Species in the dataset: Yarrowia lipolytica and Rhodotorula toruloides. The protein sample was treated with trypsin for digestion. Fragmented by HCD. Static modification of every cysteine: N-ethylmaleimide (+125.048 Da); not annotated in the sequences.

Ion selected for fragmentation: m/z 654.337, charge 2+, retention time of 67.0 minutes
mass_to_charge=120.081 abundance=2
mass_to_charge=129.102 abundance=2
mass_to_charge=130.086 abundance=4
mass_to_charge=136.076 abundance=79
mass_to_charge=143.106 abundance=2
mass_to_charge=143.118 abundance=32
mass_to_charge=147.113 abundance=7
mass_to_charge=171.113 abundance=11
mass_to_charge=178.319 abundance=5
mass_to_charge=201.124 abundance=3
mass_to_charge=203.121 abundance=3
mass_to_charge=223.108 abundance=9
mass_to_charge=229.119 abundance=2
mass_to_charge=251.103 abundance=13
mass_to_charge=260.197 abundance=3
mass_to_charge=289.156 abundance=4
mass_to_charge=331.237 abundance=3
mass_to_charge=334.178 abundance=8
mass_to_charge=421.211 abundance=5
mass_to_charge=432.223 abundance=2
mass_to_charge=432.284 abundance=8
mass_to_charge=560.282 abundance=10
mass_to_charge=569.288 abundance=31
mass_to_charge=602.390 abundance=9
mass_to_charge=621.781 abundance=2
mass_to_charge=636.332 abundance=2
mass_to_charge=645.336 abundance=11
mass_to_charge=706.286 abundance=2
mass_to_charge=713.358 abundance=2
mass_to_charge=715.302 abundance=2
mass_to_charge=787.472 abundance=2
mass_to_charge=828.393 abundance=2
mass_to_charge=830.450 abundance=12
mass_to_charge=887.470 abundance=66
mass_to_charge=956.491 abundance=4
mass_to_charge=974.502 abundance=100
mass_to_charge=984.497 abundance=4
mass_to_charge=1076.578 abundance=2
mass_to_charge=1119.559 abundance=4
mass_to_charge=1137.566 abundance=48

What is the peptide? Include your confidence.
{"GLYSGCGLTALK": "99%"}

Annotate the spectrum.
129.102 -> y1-H2O; 130.086 -> y1-NH3; 136.076 -> imm Y; 143.118 -> a2; 147.113 -> y1; 171.113 -> b2; 223.108 -> internal-YS-CO; 251.103 -> internal-YS; 260.197 -> y2; 331.237 -> y3; 334.178 -> b3; 421.211 -> b4; 432.284 -> y4; 560.282 -> y10-H2O^2+; 569.288 -> y10^2+; 602.390 -> y6; 645.336 -> precursor-H2O^2+; 706.286 -> b6; 830.450 -> y7; 887.470 -> y8; 956.491 -> y9-H2O; 974.502 -> y9; 1119.559 -> y10-H2O; 1137.566 -> y10

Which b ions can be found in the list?
b2, b3, b4 and b6.

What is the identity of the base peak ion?
m/z 974.502 is y9: the last 9 residues (SGCGLTALK), charge 1+.

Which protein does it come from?
RHTO0S06e08042g1_1 (RHTO0S_06e08042g, A0A061B2R3, Rhodotorula toruloides), residues 324 to 335 (shared; other genes: 3).